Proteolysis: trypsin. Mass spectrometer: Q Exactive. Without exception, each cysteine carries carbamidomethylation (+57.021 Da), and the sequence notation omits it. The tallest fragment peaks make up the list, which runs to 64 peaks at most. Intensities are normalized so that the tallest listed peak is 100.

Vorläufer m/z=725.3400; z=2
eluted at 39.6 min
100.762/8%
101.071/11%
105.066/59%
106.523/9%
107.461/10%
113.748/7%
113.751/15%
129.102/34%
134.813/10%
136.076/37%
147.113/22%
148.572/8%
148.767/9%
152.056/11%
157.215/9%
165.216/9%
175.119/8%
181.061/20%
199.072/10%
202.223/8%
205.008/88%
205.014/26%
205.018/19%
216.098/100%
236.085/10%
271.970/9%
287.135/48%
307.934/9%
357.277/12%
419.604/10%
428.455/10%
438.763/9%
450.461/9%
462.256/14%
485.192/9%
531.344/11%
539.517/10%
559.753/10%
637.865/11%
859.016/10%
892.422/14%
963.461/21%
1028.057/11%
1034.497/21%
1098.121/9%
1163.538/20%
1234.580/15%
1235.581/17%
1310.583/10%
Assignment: SQAEAAEATEDSLK [confident]
PTMs: none | Precursor error: +1.6 ppm | Matched intensity: 39% | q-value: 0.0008 | Precursor neutral mass: 1448.665 Da | Residues the ladder does not order: S1-Q2, E7-E10, D11-L13
Annotated peaks:
100.762/8% (none)
101.071/11% (imm. Q)
105.066/59% (none)
106.523/9% (none)
107.461/10% (none)
113.748/7% (none)
113.751/15% (none)
129.102/34% (y1-H2O)
134.813/10% (none)
136.076/37% (none)
147.113/22% (y1)
148.572/8% (none)
148.767/9% (none)
152.056/11% (none)
157.215/9% (none)
165.216/9% (none)
175.119/8% (none)
181.061/20% (none)
199.072/10% (b2-NH3)
202.223/8% (none)
205.008/88% (none)
205.014/26% (none)
205.018/19% (none)
216.098/100% (b2)
236.085/10% (none)
271.970/9% (none)
287.135/48% (b3)
307.934/9% (none)
357.277/12% (none)
419.604/10% (none)
428.455/10% (none)
438.763/9% (none)
450.461/9% (none)
462.256/14% (y4)
485.192/9% (none)
531.344/11% (none)
539.517/10% (none)
559.753/10% (none)
637.865/11% (none)
859.016/10% (none)
892.422/14% (y8)
963.461/21% (y9)
1028.057/11% (none)
1034.497/21% (y10)
1098.121/9% (none)
1163.538/20% (y11)
1234.580/15% (y12)
1235.581/17% (y12 isotope)
1310.583/10% (none)